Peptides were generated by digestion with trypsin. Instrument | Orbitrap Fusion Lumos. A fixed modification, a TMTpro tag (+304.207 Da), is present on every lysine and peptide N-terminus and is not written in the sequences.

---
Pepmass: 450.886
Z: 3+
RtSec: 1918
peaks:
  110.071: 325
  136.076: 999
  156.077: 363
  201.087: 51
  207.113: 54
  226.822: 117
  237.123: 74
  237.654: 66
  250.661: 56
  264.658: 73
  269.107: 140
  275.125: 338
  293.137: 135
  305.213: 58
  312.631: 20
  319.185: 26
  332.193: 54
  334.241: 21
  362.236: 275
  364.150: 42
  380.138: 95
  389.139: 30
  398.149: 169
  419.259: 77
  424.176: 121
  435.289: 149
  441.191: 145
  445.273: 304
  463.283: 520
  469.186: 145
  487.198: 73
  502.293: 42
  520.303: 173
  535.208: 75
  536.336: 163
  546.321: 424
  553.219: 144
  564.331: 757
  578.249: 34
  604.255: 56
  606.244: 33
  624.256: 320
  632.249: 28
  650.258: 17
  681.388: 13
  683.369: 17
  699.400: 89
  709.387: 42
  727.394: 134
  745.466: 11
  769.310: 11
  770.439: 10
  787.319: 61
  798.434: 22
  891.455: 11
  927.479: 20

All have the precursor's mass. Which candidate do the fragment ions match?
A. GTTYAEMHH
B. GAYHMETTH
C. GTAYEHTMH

Answer: A
Match counts for b and y ions: 13 for A, 2 for B and 3 for C.

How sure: almost certain, 99%
Explained peaks:
Imm-H 110.07
Imm-Y 136.08
y1 156.08
int(AE) 201.09
int(MH) 269.11
y2-H2O 275.13
y2 293.14
cleaved tag 305.21
y5²⁺ 312.63
a1 334.24
b1 362.24
int(YAE) 364.15
int(EMH-H2O) 380.14
int(EMH) 398.15
y3 424.18
a2 435.29
b2-H2O 445.27
b2 463.28
int(AEMH) 469.19
y4-H2O 535.21
a3 536.34
b3-H2O 546.32
y4 553.22
b3 564.33
y5-H2O 606.24
y5 624.26
a4 699.40
b4-H2O 709.39
b4 727.39
y6-H2O 769.31
a5 770.44
y6 787.32
b5 798.43
b6 927.48